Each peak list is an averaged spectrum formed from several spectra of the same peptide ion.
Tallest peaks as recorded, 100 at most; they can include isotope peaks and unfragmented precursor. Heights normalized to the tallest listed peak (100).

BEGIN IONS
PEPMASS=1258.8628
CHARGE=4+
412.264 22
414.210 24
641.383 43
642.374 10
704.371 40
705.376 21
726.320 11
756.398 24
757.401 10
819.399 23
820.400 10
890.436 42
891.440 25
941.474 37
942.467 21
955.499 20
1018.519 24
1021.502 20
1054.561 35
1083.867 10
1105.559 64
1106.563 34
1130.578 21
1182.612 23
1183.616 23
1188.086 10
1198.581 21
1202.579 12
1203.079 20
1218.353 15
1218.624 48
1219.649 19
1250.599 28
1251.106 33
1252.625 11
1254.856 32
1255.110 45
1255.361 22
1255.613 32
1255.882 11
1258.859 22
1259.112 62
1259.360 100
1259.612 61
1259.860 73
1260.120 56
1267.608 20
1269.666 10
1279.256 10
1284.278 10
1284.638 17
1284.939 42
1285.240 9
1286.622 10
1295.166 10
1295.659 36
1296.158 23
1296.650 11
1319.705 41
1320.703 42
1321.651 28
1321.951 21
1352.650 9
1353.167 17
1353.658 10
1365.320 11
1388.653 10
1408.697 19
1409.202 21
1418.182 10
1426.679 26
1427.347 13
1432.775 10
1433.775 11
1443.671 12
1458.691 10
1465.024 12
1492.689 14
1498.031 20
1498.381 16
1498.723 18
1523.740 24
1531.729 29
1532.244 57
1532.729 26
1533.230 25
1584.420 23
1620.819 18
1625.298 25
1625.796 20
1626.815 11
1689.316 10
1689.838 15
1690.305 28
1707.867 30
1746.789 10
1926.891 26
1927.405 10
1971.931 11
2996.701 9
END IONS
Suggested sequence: VQWKVDNALQSGNSQESVTEQDSKDSTYSLSSTLTLSKADYEKHK (confidence 99%)
Share of listed intensity explained: 57% | Backbone bonds with an ion: 23 of 44
Peaks accounted for:
ion	m/z
p++++ M+2	1259.36
y(9)	1105.56
p++++ M+1	1259.11
p++++ M+3	1259.61
y(27)++ M+1	1532.24
y(10)	1218.62
b(5)	641.38
y(11) M+1	1320.70
y(7)	890.44
y(11)	1319.71
y(5)	704.37
b(8)	941.47
b(9)	1054.56
y(9) M+1	1106.56
y(15)	1707.87
y(27)++	1531.73
b(24)-NH3++	1321.65
y(27)++ M+2	1532.73
y(27)++ M+3	1533.23
y(7) M+1	891.44
y(8)	1018.52
b(6)	756.40
b(3)	414.21
b(10) M+1	1183.62
b(10)	1182.61
y(6)	819.40
y(3)	412.26
p++++	1258.86
b(8) M+1	942.47
y(5) M+1	705.38
y(27)+++	1021.50
b(41)+++	1498.03
y(14)	1620.82
b(41)+++ M+2	1498.72
y(24)++ M+1	1353.17
b(41)+++ M+1	1498.38
y(15)-H2O	1689.84
b(40)+++	1443.67
b(11)-NH3	1252.63
y(12) M+1	1433.78
y(35)+++	1284.28
y(24)++ M+2	1353.66
b(11)	1269.67
y(23)-NH3++	1286.62
y(30)++	1689.32
b(6) M+1	757.40
y(6) M+1	820.40
y(12)	1432.78
y(23)++	1295.17
y(24)++	1352.65

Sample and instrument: Fragmented using HCD.